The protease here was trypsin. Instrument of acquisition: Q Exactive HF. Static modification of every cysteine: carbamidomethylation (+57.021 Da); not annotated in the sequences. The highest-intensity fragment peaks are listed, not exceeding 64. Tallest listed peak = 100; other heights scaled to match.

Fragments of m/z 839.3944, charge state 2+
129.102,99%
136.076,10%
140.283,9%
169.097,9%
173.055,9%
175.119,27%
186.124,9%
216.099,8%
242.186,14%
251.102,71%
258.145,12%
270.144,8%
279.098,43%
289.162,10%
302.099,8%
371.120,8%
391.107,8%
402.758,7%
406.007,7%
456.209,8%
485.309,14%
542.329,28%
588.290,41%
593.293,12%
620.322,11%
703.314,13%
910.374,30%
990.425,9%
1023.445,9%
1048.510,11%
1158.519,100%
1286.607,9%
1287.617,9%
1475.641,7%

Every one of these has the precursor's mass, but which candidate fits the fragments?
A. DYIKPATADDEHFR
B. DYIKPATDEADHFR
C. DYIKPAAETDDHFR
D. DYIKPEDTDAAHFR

Answer: A

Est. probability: 0.99
What each peak is: 1158.519 -> y10 | 251.102 -> a2 | 279.098 -> b2 | 588.290 -> y4 | 175.119 -> y1 | 242.186 -> IK internal | 703.314 -> y5 | 136.076 -> imm. Y | 1287.617 -> y11 13C | 169.097 -> PA internal | 990.425 -> y8 | 1286.607 -> y11 | 456.209 -> PATAD internal | 270.144 -> PAT internal | 302.099 -> ADD internal